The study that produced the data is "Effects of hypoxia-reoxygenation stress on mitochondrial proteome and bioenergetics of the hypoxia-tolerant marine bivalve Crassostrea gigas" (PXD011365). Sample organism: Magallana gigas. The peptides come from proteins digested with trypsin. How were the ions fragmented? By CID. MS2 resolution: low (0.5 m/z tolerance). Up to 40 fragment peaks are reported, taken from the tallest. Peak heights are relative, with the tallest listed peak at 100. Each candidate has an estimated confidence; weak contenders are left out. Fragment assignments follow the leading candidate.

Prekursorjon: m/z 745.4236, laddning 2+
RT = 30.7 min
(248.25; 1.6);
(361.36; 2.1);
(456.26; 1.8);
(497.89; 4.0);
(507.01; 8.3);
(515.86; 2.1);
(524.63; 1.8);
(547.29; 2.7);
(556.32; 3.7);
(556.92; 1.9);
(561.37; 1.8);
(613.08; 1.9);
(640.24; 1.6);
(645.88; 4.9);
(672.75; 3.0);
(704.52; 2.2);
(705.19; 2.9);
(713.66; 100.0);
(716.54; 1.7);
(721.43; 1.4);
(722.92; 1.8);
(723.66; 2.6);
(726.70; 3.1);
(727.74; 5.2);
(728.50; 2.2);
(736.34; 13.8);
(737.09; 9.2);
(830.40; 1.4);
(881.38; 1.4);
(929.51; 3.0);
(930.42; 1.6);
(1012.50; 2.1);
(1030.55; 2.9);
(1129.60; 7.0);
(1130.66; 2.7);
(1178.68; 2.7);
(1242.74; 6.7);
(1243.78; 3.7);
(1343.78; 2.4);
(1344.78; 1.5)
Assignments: y(2) 248.25 | y(3) 361.36 | b(4)-H2O 456.26 | b(10)-H2O^2+ 507.01 | b(10)^2+ 515.86 | p-H2O^2+ 736.34 | b(8) 830.40 | b(10)-H2O 1012.50 | b(10) 1030.55 | b(11) 1129.60 | b(11) 13C 1130.66 | b(12) 1242.74 | b(12) 13C 1243.78 | b(13) 1343.78 | b(13) 13C 1344.78
Shortlist:
1) RVAM[+15.9949]SPATVTVLTK (99%)
Elemental formula: C64H116N18O20S
Monoisotopic mass: 1488.8334 Da
Mass error: -0.5 ppm
Backbone bonds with an ion: 5 of 13
Protein: NAD(P) transhydrogenase, mitochondrial (CGI_10012611, K1QU53)
Organism: Magallana gigas
Neutral mass: 1488.833 Da
Order not fixed by the main ion series: R1-T8, V9-T10